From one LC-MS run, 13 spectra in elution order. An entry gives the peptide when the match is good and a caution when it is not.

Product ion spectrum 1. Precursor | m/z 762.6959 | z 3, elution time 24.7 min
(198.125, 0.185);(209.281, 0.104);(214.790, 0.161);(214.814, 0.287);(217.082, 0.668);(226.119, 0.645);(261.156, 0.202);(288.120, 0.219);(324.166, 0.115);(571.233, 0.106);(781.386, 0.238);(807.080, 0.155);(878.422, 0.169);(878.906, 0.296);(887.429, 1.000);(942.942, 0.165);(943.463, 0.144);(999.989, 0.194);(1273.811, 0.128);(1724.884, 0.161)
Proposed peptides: no reliable match
Observed mass: 2285.066 Da

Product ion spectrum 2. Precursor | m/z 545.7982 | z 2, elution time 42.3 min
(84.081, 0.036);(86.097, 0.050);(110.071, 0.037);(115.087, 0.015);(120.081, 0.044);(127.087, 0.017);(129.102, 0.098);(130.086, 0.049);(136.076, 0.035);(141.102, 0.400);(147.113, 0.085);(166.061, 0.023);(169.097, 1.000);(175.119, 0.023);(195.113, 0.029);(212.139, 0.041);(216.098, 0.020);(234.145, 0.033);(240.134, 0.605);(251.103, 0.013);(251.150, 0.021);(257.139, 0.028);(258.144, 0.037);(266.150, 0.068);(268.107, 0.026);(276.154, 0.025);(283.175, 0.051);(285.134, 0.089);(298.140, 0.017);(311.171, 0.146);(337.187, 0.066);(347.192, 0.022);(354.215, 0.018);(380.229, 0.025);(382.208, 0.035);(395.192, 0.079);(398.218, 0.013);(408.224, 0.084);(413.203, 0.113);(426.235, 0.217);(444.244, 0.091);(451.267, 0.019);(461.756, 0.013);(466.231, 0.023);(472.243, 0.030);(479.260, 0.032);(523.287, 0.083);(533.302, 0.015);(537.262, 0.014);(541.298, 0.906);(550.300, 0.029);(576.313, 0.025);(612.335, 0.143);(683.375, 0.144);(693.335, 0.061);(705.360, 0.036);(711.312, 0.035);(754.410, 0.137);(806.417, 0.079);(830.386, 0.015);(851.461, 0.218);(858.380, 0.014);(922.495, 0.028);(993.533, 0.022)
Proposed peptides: unknown
Observed mass: 1089.582 Da

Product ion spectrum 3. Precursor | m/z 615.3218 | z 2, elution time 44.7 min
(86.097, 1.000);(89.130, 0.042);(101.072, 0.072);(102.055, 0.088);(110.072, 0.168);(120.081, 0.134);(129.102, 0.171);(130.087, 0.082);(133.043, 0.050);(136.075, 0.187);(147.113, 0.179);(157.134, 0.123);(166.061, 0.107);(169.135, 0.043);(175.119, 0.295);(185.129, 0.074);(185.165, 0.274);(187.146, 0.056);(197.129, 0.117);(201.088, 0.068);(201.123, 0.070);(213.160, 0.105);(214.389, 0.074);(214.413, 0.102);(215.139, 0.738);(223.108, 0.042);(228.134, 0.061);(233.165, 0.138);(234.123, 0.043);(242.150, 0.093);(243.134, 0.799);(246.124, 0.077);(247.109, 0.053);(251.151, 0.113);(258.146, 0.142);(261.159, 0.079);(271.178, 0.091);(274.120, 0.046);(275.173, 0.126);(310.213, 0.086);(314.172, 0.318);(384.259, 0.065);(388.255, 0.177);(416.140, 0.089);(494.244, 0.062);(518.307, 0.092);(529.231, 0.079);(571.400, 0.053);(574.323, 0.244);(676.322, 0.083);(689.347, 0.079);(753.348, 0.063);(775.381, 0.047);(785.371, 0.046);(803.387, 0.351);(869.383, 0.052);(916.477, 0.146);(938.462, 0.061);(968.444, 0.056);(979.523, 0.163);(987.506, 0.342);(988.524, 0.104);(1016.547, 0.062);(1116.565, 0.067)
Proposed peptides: unassigned
Observed mass: 1228.629 Da

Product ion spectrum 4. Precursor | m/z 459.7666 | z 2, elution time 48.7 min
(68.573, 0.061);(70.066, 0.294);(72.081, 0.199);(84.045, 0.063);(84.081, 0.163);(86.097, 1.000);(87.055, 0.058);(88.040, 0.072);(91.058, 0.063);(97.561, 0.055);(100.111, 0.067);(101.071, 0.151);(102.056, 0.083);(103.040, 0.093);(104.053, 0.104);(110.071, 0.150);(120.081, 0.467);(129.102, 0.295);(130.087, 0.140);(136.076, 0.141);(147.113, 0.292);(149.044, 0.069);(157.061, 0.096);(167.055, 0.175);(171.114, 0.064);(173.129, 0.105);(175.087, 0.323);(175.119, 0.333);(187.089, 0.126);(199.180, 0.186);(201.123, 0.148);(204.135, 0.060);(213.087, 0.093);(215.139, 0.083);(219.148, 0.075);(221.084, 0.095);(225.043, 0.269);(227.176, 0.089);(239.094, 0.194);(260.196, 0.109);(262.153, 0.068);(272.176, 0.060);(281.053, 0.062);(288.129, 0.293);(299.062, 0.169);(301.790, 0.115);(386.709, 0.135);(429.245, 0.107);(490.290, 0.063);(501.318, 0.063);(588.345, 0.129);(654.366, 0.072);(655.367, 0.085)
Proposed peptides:
  KTQAETIK 25%
Observed mass: 917.519 Da
Fragment annotation:
(68.573, 0.061) "?";(70.066, 0.294) "?";(72.081, 0.199) "?";(84.045, 0.063) "Imm-E-H2O";(84.081, 0.163) "Imm-K-NH3";(86.097, 1.000) "Imm-L/I";(87.055, 0.058) "?";(88.040, 0.072) "?";(91.058, 0.063) "?";(97.561, 0.055) "?";(100.111, 0.067) "?";(101.071, 0.151) "Imm-Q";(102.056, 0.083) "Imm-E";(103.040, 0.093) "?";(104.053, 0.104) "?";(110.071, 0.150) "?";(120.081, 0.467) "?";(129.102, 0.295) "y1-H2O";(130.087, 0.140) "y1-NH3";(136.076, 0.141) "?";(147.113, 0.292) "y1";(149.044, 0.069) "?";(157.061, 0.096) "?";(167.055, 0.175) "?";(171.114, 0.064) "?";(173.129, 0.105) "?";(175.087, 0.323) "?";(175.119, 0.333) "?";(187.089, 0.126) "?";(199.180, 0.186) "?";(201.123, 0.148) "?";(204.135, 0.060) "?";(213.087, 0.093) "?";(215.139, 0.083) "?";(219.148, 0.075) "?";(221.084, 0.095) "?";(225.043, 0.269) "?";(227.176, 0.089) "?";(239.094, 0.194) "?";(260.196, 0.109) "y2";(262.153, 0.068) "?";(272.176, 0.060) "?";(281.053, 0.062) "?";(288.129, 0.293) "?";(299.062, 0.169) "?";(301.790, 0.115) "?";(386.709, 0.135) "b7^2";(429.245, 0.107) "b4";(490.290, 0.063) "y4";(501.318, 0.063) "?";(588.345, 0.129) "?";(654.366, 0.072) "?";(655.367, 0.085) "?"

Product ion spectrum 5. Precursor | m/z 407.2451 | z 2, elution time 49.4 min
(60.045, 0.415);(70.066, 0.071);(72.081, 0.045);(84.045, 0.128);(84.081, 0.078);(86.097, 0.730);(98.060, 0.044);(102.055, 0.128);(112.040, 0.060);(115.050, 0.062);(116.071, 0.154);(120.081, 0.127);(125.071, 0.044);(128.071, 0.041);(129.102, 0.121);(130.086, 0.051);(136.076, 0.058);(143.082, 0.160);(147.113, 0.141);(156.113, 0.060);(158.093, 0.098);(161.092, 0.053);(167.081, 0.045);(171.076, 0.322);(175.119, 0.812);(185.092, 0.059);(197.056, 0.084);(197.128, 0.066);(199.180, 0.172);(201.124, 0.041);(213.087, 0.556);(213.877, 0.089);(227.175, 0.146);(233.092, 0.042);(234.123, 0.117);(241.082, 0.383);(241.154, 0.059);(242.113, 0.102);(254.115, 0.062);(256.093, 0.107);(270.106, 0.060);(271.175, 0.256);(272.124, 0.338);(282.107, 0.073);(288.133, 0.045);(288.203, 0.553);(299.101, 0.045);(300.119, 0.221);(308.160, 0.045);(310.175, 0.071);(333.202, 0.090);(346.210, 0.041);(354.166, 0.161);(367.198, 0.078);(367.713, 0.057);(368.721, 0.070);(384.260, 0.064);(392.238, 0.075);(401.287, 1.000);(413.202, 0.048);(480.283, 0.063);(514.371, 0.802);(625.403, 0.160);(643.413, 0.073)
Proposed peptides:
  DPSLLLR 55%
Observed mass: 812.476 Da
Fragment annotation:
(60.045, 0.415) "Imm-S";(70.066, 0.071) "Imm-P";(72.081, 0.045) "?";(84.045, 0.128) "?";(84.081, 0.078) "?";(86.097, 0.730) "Imm-L/I";(98.060, 0.044) "?";(102.055, 0.128) "?";(112.040, 0.060) "?";(115.050, 0.062) "?";(116.071, 0.154) "?";(120.081, 0.127) "?";(125.071, 0.044) "?";(128.071, 0.041) "?";(129.102, 0.121) "?";(130.086, 0.051) "?";(136.076, 0.058) "?";(143.082, 0.160) "?";(147.113, 0.141) "?";(156.113, 0.060) "?";(158.093, 0.098) "y1-NH3";(161.092, 0.053) "?";(167.081, 0.045) "?";(171.076, 0.322) "?";(175.119, 0.812) "y1";(185.092, 0.059) "a2";(197.056, 0.084) "?";(197.128, 0.066) "?";(199.180, 0.172) "int(LL-CO)";(201.124, 0.041) "int(SL)";(213.087, 0.556) "b2";(213.877, 0.089) "?";(227.175, 0.146) "int(LL)";(233.092, 0.042) "?";(234.123, 0.117) "?";(241.082, 0.383) "?";(241.154, 0.059) "?";(242.113, 0.102) "?";(254.115, 0.062) "?";(256.093, 0.107) "?";(270.106, 0.060) "?";(271.175, 0.256) "y2-NH3";(272.124, 0.338) "a3";(282.107, 0.073) "b3-H2O";(288.133, 0.045) "?";(288.203, 0.553) "y2";(299.101, 0.045) "?";(300.119, 0.221) "b3";(308.160, 0.045) "?";(310.175, 0.071) "?";(333.202, 0.090) "?";(346.210, 0.041) "?";(354.166, 0.161) "?";(367.198, 0.078) "?";(367.713, 0.057) "?";(368.721, 0.070) "?";(384.260, 0.064) "y3-NH3";(392.238, 0.075) "?";(401.287, 1.000) "y3";(413.202, 0.048) "b4";(480.283, 0.063) "?";(514.371, 0.802) "y4";(625.403, 0.160) "?";(643.413, 0.073) "?"

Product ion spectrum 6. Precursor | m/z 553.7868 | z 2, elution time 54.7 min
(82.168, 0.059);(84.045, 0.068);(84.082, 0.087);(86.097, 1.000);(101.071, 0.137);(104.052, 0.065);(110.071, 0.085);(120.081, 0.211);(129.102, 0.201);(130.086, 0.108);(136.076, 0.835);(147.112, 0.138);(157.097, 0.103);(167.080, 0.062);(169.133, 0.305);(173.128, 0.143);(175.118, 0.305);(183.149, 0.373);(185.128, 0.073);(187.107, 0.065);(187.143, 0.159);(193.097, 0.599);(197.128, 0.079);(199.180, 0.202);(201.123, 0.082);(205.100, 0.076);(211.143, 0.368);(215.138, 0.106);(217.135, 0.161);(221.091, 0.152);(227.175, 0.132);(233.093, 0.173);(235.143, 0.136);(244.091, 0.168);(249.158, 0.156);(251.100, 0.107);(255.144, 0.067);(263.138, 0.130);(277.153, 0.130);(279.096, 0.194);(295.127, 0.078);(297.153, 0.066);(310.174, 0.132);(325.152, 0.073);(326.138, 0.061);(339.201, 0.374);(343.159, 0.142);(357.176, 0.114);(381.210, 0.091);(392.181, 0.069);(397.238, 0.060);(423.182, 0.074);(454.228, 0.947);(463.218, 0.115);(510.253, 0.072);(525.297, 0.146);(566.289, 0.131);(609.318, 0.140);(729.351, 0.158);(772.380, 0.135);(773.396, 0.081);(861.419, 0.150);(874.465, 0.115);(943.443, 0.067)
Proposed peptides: unknown
Observed mass: 1105.559 Da

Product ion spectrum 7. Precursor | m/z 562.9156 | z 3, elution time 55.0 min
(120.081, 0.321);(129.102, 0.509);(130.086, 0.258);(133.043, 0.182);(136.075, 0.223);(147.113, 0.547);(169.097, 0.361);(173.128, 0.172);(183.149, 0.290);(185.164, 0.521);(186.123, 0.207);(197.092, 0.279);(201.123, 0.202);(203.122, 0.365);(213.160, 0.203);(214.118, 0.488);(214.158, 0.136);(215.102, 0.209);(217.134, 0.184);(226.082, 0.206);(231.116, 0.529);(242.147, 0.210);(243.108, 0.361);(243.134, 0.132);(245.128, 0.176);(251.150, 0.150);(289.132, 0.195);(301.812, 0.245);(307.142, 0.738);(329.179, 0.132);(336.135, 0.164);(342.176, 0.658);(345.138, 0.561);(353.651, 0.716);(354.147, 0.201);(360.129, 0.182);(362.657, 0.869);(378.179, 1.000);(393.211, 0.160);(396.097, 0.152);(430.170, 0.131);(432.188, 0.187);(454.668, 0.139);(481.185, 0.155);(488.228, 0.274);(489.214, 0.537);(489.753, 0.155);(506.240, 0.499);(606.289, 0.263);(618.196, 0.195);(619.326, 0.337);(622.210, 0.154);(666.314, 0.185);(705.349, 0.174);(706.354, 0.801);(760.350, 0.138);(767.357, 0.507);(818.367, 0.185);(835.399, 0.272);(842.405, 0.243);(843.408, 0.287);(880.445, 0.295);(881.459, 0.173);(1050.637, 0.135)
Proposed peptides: none found
Observed mass: 1685.725 Da

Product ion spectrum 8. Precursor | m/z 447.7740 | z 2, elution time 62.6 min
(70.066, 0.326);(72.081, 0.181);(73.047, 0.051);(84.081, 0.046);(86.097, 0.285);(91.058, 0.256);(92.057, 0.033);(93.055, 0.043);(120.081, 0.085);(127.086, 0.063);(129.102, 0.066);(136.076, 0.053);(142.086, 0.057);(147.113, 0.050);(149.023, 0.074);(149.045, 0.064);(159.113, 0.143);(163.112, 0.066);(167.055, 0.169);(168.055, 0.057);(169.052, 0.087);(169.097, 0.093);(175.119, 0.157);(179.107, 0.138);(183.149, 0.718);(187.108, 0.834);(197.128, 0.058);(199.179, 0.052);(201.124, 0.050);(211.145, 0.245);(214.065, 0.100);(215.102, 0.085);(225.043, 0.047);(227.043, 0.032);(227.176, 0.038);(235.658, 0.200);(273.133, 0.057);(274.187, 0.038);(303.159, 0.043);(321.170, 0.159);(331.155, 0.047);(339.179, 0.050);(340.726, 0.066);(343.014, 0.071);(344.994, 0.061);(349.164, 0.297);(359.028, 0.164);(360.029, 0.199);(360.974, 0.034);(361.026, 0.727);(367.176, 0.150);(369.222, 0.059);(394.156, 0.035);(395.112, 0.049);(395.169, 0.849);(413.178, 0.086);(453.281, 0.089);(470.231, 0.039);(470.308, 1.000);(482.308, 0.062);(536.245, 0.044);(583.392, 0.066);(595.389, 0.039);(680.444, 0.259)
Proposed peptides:
  DVPLPVVR 98%
PTMs: none
Cleavages seen: 5 of 7
Observed mass: 893.533 Da
Fragment annotation:
(70.066, 0.326) "Imm-P";(72.081, 0.181) "Imm-V";(73.047, 0.051) "?";(84.081, 0.046) "?";(86.097, 0.285) "Imm-L/I";(91.058, 0.256) "?";(92.057, 0.033) "?";(93.055, 0.043) "?";(120.081, 0.085) "?";(127.086, 0.063) "?";(129.102, 0.066) "?";(136.076, 0.053) "?";(142.086, 0.057) "?";(147.113, 0.050) "?";(149.023, 0.074) "?";(149.045, 0.064) "?";(159.113, 0.143) "?";(163.112, 0.066) "?";(167.055, 0.169) "?";(168.055, 0.057) "?";(169.052, 0.087) "?";(169.097, 0.093) "?";(175.119, 0.157) "y1";(179.107, 0.138) "?";(183.149, 0.718) "?";(187.108, 0.834) "a2";(197.128, 0.058) "?";(199.179, 0.052) "?";(201.124, 0.050) "?";(211.145, 0.245) "?";(214.065, 0.100) "?";(215.102, 0.085) "b2";(225.043, 0.047) "?";(227.043, 0.032) "?";(227.176, 0.038) "?";(235.658, 0.200) "y4^2";(273.133, 0.057) "?";(274.187, 0.038) "y2";(303.159, 0.043) "?";(321.170, 0.159) "?";(331.155, 0.047) "?";(339.179, 0.050) "?";(340.726, 0.066) "y6^2";(343.014, 0.071) "?";(344.994, 0.061) "?";(349.164, 0.297) "?";(359.028, 0.164) "?";(360.029, 0.199) "?";(360.974, 0.034) "?";(361.026, 0.727) "?";(367.176, 0.150) "?";(369.222, 0.059) "?";(394.156, 0.035) "?";(395.112, 0.049) "?";(395.169, 0.849) "?";(413.178, 0.086) "?";(453.281, 0.089) "y4-NH3";(470.231, 0.039) "?";(470.308, 1.000) "y4";(482.308, 0.062) "?";(536.245, 0.044) "?";(583.392, 0.066) "y5";(595.389, 0.039) "?";(680.444, 0.259) "y6"

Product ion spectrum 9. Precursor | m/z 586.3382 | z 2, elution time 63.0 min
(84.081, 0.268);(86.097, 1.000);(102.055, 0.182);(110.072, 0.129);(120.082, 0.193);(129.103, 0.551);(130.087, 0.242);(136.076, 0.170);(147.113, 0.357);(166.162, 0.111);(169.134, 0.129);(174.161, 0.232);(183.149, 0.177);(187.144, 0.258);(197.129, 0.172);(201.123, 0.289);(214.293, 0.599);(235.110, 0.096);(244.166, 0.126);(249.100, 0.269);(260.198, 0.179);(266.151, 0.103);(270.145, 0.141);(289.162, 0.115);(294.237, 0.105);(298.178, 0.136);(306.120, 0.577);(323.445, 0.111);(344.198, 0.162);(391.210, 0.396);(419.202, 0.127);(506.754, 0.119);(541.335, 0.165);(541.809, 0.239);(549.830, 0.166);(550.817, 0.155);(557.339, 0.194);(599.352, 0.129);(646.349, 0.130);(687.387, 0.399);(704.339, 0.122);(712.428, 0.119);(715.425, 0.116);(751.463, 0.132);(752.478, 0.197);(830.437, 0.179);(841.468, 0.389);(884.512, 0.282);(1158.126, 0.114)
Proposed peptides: no confident match
Observed mass: 1170.662 Da

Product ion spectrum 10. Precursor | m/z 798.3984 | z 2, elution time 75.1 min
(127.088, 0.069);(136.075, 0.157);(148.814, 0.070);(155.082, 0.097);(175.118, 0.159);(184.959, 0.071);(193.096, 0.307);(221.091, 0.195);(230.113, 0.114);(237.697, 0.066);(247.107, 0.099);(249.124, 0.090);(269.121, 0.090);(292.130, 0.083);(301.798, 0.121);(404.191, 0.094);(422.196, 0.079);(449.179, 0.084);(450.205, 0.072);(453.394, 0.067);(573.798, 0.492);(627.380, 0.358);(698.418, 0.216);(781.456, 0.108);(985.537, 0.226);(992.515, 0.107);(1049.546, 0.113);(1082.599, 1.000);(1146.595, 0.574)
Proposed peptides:
  GYAGTPGFM[Oxidation]APELLR 99%
PTMs: oxidation on M9
Cleavages seen: 8 of 14
Observed mass: 1594.782 Da
Fragment annotation:
(127.088, 0.069) "int(PG-CO)";(136.075, 0.157) "Imm-Y";(148.814, 0.070) "?";(155.082, 0.097) "int(PG)";(175.118, 0.159) "y1";(184.959, 0.071) "?";(193.096, 0.307) "a2";(221.091, 0.195) "b2";(230.113, 0.114) "int(AGT)";(237.697, 0.066) "?";(247.107, 0.099) "?";(249.124, 0.090) "?";(269.121, 0.090) "?";(292.130, 0.083) "b3";(301.798, 0.121) "?";(404.191, 0.094) "?";(422.196, 0.079) "?";(449.179, 0.084) "?";(450.205, 0.072) "b5";(453.394, 0.067) "?";(573.798, 0.492) "y10^2";(627.380, 0.358) "y5";(698.418, 0.216) "y6";(781.456, 0.108) "y7-CH4SO";(985.537, 0.226) "y9-CH4SO";(992.515, 0.107) "y8";(1049.546, 0.113) "y9";(1082.599, 1.000) "y10-CH4SO";(1146.595, 0.574) "y10"

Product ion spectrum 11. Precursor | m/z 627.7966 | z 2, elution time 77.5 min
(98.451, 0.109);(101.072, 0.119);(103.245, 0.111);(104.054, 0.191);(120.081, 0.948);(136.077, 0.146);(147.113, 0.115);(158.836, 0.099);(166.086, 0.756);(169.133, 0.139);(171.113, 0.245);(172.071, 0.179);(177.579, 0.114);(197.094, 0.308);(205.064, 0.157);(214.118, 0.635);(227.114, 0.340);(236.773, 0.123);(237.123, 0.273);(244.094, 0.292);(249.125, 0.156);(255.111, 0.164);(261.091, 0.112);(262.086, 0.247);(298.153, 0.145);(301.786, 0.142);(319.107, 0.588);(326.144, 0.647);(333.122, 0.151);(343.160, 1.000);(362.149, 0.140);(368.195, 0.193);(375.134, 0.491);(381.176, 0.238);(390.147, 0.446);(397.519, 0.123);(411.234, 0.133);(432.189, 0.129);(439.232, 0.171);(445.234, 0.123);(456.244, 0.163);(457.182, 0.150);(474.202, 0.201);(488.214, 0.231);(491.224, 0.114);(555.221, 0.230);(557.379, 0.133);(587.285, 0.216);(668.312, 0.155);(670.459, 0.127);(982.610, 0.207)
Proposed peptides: no reliable match
Observed mass: 1253.579 Da

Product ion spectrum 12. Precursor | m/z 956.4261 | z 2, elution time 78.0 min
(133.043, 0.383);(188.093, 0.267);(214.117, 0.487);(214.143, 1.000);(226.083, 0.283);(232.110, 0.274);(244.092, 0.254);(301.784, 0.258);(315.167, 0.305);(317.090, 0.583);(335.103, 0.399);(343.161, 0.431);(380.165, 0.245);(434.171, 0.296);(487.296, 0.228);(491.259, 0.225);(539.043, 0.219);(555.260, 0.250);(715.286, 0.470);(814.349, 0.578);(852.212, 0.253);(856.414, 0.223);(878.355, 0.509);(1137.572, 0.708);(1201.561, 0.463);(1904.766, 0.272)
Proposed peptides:
  SSC[Carbamidomethyl]VYNPIIYC[Carbamidomethyl]FM[Oxidation]NK 90%
PTMs: carbamidomethylation on C3, carbamidomethylation on C11 and oxidation on M13
Cleavages seen: 5 of 14
Observed mass: 1910.838 Da
Fragment annotation:
(133.043, 0.383) "Imm-C(cam)";(188.093, 0.267) "?";(214.117, 0.487) "?";(214.143, 1.000) "?";(226.083, 0.283) "?";(232.110, 0.274) "?";(244.092, 0.254) "?";(301.784, 0.258) "?";(315.167, 0.305) "?";(317.090, 0.583) "b3-H2O";(335.103, 0.399) "b3";(343.161, 0.431) "?";(380.165, 0.245) "?";(434.171, 0.296) "b4";(487.296, 0.228) "?";(491.259, 0.225) "y4-CH4SO";(539.043, 0.219) "?";(555.260, 0.250) "y4";(715.286, 0.470) "y5";(814.349, 0.578) "?";(852.212, 0.253) "?";(856.414, 0.223) "?";(878.355, 0.509) "y6";(1137.572, 0.708) "y9-CH4SO";(1201.561, 0.463) "?";(1904.766, 0.272) "?"

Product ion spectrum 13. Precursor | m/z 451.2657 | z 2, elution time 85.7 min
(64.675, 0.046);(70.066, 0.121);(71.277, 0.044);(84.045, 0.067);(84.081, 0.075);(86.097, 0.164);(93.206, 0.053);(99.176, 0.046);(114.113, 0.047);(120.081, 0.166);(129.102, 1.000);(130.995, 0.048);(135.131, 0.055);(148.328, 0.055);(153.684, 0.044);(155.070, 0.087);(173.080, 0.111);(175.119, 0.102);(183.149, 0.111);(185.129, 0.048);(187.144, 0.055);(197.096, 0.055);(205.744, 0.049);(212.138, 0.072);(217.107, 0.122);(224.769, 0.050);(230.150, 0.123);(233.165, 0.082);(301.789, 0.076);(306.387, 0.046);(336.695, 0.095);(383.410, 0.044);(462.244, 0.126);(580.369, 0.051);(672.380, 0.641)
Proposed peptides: unidentified
Observed mass: 900.517 Da

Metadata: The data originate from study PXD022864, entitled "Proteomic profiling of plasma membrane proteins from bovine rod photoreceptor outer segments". The study covers Bos taurus and Mus musculus. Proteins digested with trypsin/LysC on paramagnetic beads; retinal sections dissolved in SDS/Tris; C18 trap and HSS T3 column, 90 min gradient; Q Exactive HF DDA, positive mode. Conditions of this sample: material: retina serial section; section number: 5. The proteins had been digested by trypsin. For these measurements the instrument was Q Exactive HF and fragmentation was done by HCD.